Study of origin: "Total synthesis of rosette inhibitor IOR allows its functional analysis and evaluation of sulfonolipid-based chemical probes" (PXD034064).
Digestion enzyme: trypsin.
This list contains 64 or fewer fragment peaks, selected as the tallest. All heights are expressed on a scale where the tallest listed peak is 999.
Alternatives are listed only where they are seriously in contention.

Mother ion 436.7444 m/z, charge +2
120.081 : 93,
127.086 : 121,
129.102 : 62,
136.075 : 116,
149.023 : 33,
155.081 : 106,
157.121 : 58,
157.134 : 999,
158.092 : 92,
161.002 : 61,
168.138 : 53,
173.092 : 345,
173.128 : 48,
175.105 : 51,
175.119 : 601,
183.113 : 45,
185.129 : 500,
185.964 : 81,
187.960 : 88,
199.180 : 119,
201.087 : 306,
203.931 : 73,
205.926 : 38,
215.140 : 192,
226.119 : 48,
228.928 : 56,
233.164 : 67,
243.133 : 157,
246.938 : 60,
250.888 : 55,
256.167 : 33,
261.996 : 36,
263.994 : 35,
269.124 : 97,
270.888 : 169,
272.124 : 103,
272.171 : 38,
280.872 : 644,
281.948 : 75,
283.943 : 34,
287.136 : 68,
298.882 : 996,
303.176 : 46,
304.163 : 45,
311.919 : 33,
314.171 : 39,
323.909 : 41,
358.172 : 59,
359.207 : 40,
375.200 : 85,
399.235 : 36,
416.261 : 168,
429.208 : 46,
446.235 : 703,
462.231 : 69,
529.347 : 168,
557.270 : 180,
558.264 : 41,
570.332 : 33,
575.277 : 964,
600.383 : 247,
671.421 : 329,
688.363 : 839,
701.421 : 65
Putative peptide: ALIEAAER
Confidence: firm, 99%
Molecular formula: C37H65N11O13 | Monoisotopic mass: 871.4763 Da | Precursor mass error: -2.4 ppm | Share of listed intensity explained: 56% | Backbone bonds with an ion: 6 of 7 | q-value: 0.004
Matched peaks: 157.13 (a2); 158.09 (y1-17); 173.09 (internal EA-28); 175.12 (y1); 185.13 (b2); 201.09 (internal EA); 215.14 (internal IE-28); 243.13 (internal IE); 272.12 (internal EAA); 287.14 (y2-17); 304.16 (y2); 314.17 (internal IEA); 358.17 (y3-17); 375.20 (y3); 429.21 (y4-17); 446.24 (y4); 557.27 (y5-18); 575.28 (y5); 688.36 (y6)